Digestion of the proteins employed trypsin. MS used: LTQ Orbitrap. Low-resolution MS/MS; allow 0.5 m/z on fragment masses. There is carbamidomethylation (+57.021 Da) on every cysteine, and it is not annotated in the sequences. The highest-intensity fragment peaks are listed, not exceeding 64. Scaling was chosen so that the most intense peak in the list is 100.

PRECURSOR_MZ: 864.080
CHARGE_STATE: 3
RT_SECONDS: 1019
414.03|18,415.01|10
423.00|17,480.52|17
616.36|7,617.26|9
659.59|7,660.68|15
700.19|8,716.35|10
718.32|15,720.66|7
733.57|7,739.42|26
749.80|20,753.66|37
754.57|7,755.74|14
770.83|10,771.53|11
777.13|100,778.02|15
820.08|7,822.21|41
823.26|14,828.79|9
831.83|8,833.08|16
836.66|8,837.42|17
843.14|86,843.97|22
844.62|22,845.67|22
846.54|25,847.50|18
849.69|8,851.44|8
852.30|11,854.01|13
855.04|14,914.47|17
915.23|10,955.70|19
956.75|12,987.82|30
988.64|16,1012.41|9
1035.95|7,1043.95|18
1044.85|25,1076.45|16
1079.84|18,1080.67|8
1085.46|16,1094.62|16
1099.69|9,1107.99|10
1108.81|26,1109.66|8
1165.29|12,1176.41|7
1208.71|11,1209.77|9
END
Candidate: FDLGALM[+15.9949]ALHGESGTDDQGQKVER
P(correct): 0.99
Mods: oxidation on M7; Formula: C108H172N32O40S; Theoretical neutral mass: 2589.2129 Da; Explained intensity: 31%; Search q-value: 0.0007; Protein match: Small ribosomal subunit protein eS1 (RPS1, A0A168H8V6); Residues: 223-246; Precursor neutral mass: 2589.218 Da; Residues whose order the peaks leave open: F1-D2, M7-L9, G11-E12, S13-Q18, G19-K21, V22-E23
Fragment matches: 716.35: y6 | 660.68: y12++ | 753.66: y14++ | 822.21: y15++ | 987.82: y18++ | 1043.95: y19++ | 1079.84: y20++ | 1107.99: y21++ | 777.13: y22+++ | 617.26: b6 | 1085.46: b10 | 1094.62: b21++ | 1208.71: b23++